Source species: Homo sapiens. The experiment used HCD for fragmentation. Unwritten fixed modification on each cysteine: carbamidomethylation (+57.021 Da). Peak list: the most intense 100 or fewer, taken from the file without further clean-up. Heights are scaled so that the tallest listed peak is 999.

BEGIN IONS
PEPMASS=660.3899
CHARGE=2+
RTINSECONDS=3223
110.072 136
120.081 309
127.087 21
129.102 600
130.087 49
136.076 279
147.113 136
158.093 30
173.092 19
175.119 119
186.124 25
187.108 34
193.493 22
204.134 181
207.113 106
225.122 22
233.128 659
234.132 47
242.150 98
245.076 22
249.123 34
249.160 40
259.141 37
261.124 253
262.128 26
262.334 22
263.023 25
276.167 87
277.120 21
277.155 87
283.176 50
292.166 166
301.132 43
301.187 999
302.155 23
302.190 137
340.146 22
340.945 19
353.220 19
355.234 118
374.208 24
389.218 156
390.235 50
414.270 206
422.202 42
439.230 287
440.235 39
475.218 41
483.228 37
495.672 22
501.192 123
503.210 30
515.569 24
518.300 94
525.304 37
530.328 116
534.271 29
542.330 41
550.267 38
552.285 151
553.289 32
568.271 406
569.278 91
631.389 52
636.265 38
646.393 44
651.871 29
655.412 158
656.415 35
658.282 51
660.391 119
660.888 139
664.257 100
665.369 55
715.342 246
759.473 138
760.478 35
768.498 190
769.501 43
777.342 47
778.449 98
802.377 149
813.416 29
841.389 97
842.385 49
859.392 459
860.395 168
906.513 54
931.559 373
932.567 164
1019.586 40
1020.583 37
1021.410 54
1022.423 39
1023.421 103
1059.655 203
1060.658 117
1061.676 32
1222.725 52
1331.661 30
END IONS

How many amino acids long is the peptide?
Residue count: 11.

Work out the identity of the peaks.
y1-H2O = 129.102 | y1-NH3 = 130.087 | immonium Y = 136.076 | y1 = 147.113 | y2-H2O = 186.124 | y2-NH3 = 187.108 | y2 = 204.134 | a2 = 233.128 | a2 iso1 = 234.132 | int LQ = 242.150 | int YL-CO = 249.160 | b2 = 261.124 | b2 iso1 = 262.128 | int YL = 277.155 | y3-H2O = 283.176 | int YK = 292.166 | y3 = 301.187 | y3 iso1 = 302.190 | int LLQ = 355.234 | b3 = 389.218 | int YLL = 390.235 | y4 = 414.270 | int YLLQ = 518.300 | y5-NH3 = 525.304 | y9++ = 530.328 | b4-H2O = 534.271 | y5 = 542.330 | b4 = 552.285 | b4 iso1 = 553.289 | p-NH3++ = 651.871 | y6 = 655.412 | y6 iso1 = 656.415 | p++ = 660.391 | p++ iso1 = 660.888 | b5 = 665.369 | y7 = 768.498 | y7 iso1 = 769.501 | b6 = 778.449 | b7 = 906.513 | y8 = 931.559 | y8 iso1 = 932.567 | b8 = 1019.586 | b8 iso1 = 1020.583 | y9 = 1059.655 | y9 iso1 = 1060.658 | y10 = 1222.725

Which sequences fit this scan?
PYKYLLQLPGK (very strong)

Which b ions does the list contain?
b2, b3, b4, b5, b6, b7 and b8.

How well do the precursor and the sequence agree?
From the calculated m/z, 660.3897, an error of +0.3 ppm follows.